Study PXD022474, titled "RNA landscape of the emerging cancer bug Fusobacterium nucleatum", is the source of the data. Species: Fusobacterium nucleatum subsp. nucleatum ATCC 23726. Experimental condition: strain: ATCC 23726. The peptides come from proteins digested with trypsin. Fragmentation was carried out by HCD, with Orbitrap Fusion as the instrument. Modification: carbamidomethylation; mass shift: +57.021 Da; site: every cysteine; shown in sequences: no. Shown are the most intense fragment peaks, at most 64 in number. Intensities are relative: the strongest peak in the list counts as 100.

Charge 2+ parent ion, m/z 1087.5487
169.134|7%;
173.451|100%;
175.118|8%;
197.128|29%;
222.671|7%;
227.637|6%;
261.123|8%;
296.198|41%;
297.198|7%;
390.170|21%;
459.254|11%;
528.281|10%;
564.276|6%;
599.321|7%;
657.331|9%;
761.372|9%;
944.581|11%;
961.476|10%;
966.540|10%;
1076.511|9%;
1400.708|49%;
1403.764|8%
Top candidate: (+26.02)-VAVYSEVPNIDTVGACIGQR (prob. 40%)
Interpreted peaks: 1400.708 y13, 296.198 b3, 197.128 b2, 459.254 b4, 528.281 b5-H2O, 961.476 y9, 761.372 y7, 1076.511 y10, 657.331 b6-H2O, 175.118 y1, 169.134 a2